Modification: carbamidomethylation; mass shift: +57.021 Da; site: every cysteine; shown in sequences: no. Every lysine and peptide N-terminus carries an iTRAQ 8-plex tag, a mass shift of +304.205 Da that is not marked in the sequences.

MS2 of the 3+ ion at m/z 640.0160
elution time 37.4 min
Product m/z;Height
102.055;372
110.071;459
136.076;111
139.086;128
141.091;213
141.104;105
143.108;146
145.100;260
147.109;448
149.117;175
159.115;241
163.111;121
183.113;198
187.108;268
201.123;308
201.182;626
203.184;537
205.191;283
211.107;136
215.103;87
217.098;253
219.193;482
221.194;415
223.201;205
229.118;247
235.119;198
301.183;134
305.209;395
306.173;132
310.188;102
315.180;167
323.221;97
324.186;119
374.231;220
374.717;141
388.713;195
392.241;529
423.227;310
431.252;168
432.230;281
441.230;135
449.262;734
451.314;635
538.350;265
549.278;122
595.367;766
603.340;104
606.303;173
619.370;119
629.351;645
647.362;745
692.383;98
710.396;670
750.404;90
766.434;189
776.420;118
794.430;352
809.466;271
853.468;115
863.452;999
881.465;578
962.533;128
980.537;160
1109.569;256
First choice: SGPTFSVEVDGSK
P(correct): 99%
Theoretical neutral mass: 1917.0305 Da
Cleavages seen: 11 of 12
Neutral mass: 1917.026 Da
Stretches of unproven order: P3-T4
Fragment ions:
| m/z | ion |
|---|---|
| 451.314 | y1 |
| 538.350 | y2 |
| 595.367 | y3 |
| 710.396 | y4 |
| 809.466 | y5 |
| 392.241 | b1 |
| 449.262 | b2 |
| 647.362 | b4 |
| 794.430 | b5 |
| 881.465 | b6 |
| 980.537 | b7 |
| 1109.569 | b8 |
| 692.383 | y4-H2O |
| 431.252 | b2-H2O |
| 629.351 | b4-H2O |
| 776.420 | b5-H2O |
| 863.452 | b6-H2O |
| 962.533 | b7-H2O |
| 619.370 | a4 |
| 766.434 | a5 |
| 853.468 | a6 |
| 187.108 | SV internal |
| 201.123 | VE-CO internal |
| 211.107 | VE-H2O internal |
| 215.103 | VD internal |
| 229.118 | VE internal |
| 102.055 | E immonium |
| 305.209 | intact tag |

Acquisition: Taxon: Capra hircus. Digestion: trypsin. Data acquired on Q Exactive HF.